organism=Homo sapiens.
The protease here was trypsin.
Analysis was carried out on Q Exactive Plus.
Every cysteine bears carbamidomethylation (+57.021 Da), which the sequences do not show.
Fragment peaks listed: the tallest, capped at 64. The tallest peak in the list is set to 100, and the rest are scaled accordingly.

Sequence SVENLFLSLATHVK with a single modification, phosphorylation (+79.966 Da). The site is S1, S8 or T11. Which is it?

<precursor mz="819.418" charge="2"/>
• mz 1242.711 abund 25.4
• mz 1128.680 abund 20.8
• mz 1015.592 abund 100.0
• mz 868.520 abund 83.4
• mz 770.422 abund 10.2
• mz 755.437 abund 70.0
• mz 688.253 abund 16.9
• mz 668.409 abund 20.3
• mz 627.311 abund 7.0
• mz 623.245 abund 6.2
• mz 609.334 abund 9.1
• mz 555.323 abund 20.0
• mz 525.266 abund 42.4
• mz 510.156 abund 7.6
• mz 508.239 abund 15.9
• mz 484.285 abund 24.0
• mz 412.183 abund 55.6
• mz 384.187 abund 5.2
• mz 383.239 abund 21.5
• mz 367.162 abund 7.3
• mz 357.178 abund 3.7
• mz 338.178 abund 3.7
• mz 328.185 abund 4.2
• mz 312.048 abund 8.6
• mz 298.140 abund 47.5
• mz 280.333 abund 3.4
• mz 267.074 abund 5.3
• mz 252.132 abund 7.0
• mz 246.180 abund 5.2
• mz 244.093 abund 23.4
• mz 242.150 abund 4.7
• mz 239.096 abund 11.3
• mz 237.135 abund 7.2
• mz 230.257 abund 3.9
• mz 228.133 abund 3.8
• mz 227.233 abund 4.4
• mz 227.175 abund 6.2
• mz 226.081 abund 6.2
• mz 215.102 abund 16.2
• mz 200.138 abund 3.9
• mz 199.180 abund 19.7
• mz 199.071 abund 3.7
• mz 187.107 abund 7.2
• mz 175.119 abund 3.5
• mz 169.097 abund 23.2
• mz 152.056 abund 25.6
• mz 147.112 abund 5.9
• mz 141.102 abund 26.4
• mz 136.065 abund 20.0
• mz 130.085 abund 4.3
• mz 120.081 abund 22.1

The modification sits at S1, so the peptide is S(ph)VENLFLSLATHVK. Ion evidence (y7+ at 755.437, y8+ at 868.520 and y9+ at 1015.592) fits S1, not S8. The site that agrees with y7+ at 755.437, y8+ at 868.520 and y9+ at 1015.592 is S1 and not T11.

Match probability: 0.99
Ions assigned: y1+ (147.11); y2+ (246.18); y3+ (383.24); y4+ (484.29); y5+ (555.32); y6+ (668.41); y7+ (755.44); y8+ (868.52); y9+ (1015.59); y10+ (1128.68); y11+ (1242.71); b2+ (267.07); b4+ (510.16); b5+ (623.25); y1-NH3+ (130.09); b2-H3PO4+ (169.10); b3-H3PO4+ (298.14); b4-H3PO4+ (412.18); b5-H3PO4+ (525.27); parent-H3PO4++ (770.42); internal-NL-CO (200.14); internal-EN-H2O (226.08); internal-NL (228.13); internal-HV (237.14); internal-EN (244.09); internal-THV (338.18); internal-ENL (357.18); F immonium (120.08)